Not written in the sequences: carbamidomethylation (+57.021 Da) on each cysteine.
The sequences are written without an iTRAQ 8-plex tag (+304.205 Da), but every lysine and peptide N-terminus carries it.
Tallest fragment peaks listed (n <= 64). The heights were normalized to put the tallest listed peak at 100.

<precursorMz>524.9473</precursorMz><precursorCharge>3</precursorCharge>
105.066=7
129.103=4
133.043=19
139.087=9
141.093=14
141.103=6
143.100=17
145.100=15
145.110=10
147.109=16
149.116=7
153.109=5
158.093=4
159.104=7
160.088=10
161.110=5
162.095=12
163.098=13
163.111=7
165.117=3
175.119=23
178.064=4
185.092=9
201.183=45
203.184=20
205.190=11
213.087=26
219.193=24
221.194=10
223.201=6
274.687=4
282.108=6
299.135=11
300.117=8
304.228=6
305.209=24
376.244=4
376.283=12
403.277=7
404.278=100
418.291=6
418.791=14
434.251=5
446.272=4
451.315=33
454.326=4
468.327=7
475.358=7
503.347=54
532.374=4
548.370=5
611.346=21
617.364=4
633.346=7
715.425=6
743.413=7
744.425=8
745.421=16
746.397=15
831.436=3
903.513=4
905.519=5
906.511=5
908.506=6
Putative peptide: VVPDSCCK
P(correct): 99%
Runners-up: none close
Chemical formula: C52[13C]14H113N17[15N]2O20S2 | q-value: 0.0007 | From protein: CD151 antigen (CD151, P48509) | Protein's organism: Homo sapiens | Neutral mass: 1571.820 Da
Labelled peaks:
y1+	451.315
y2+	611.346
b1+	404.278
b2+	503.347
b4+	715.425
a1+	376.283
int. PDS-H2O	282.108
int. PDS	300.117
immonium C(cam)	133.043
tag ion	305.209

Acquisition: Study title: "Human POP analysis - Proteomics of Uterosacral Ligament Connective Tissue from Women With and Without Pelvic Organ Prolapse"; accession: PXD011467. The sample was sourced from Homo sapiens. Recorded for this sample: material: uterosacral ligament connective tissue. Digest: trypsin. The instrument in this experiment was Q Exactive.